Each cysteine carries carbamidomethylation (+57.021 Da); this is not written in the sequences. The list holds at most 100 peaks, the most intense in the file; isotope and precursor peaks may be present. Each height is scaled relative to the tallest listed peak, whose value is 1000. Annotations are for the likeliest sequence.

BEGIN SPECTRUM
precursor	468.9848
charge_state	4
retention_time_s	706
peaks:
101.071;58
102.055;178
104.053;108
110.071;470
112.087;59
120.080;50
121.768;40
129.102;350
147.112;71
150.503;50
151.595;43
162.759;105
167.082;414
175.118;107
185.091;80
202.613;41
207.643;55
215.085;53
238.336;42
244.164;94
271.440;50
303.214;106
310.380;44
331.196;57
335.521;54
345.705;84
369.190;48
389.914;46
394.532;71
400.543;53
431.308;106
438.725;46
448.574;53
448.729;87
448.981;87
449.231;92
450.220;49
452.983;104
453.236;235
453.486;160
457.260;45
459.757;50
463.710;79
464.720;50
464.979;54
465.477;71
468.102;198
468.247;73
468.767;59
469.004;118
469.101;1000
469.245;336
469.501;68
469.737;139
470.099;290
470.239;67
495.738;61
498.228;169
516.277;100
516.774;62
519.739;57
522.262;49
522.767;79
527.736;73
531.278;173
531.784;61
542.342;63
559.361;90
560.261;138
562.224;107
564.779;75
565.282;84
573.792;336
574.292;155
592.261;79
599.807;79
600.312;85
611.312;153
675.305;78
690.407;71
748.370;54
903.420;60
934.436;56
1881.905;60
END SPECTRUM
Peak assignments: 101.07 = immonium Q | 102.06 = immonium E | 104.05 = immonium M | 110.07 = immonium H | 112.09 = immonium R-NH3 | 129.10 = y1-H2O | 147.11 = y1 | 207.64 = y3-NH3^2 | 303.21 = y2 | 345.71 = y5^2 | 369.19 = b3-CH4SO | 431.31 = y3 | 452.98 = parent-CH4SO^4 | 463.71 = b7^2 | 464.72 = parent-NH3^4 | 498.23 = b4-CH4SO | 522.77 = y8-NH3^2 | 527.74 = b8^2 | 531.28 = y8^2 | 531.78 = y8^2 M+1 | 542.34 = y4-NH3 | 559.36 = y4 | 562.22 = b4 | 592.26 = b9^2 | 599.81 = y9^2 | 600.31 = y9^2 M+1 | 611.31 = b5-CH4SO | 675.31 = b5 | 690.41 = y5 | 748.37 = b6-CH4SO
Best hit: RM(+15.99)EELHNQEMQKRK - 99%
Modifications: oxidation on M2 | Formula: C75H129N27O25S2 | Error: +0.4 ppm | Intensity explained: 35% | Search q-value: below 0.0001 | Taxon: Homo sapiens | Measured neutral mass: 1871.910 Da | Stretches of unproven order: R1-E4

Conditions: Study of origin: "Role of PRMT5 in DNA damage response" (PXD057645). Sample from Homo sapiens. Sample details: treatment: untreated. Digestion: trypsin. Instrument = Orbitrap Exploris 240; fragmentation = HCD.